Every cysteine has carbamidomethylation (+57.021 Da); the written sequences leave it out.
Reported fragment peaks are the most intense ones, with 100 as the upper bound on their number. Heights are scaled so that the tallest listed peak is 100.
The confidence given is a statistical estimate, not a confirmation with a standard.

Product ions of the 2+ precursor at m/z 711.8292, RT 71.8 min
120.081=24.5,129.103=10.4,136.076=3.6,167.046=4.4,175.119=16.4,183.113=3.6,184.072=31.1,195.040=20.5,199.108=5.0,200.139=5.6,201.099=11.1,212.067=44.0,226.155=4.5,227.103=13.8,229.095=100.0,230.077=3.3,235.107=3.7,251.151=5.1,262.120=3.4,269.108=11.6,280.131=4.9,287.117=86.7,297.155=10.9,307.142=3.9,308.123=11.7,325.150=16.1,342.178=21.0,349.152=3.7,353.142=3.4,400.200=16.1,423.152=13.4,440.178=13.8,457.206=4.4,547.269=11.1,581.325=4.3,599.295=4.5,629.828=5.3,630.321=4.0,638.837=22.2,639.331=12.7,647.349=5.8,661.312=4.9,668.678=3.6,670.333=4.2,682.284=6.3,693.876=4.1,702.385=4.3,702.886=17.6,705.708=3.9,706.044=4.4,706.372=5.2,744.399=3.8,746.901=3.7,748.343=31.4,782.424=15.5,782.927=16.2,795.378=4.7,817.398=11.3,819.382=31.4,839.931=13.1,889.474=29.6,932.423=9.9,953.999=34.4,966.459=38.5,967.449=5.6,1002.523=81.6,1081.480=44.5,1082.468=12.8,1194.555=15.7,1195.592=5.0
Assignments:
- 287.117: y2+
- 400.200: y3+
- 547.269: y4+
- 661.312: y5+
- 748.343: y6+
- 819.382: y7+
- 966.459: y8+
- 1081.480: y9+
- 1194.555: y10+
- 229.095: b2+
- 342.178: b3+
- 457.206: b4+
- 269.108: y2-H2O+
- 212.067: b2-NH3+
- 325.150: b3-NH3+
- 440.178: b4-NH3+
- 201.099: a2+
- 251.151: LH internal
- 262.120: NF internal
- 349.152: SNF internal
- 120.081: imm. F
What it could be:
- NNLDFASNFLHM (0.99)
Modified residues: none | Formula: C63H91N17O19S | Calculated mass: 1421.6398 Da | Precursor error: +2.9 ppm | Share of listed intensity explained: 50% | Backbone bonds with an ion: 9 of 11 | Protein's organism: Brucella abortus | Observed mass: 1421.644 Da

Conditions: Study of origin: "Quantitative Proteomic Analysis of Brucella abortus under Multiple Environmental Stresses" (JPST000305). Source species: Brucella abortus. Experimental condition: strain: 104-M; material: cells. The proteins underwent trypsin digestion. Acquisition was done on Q Exactive.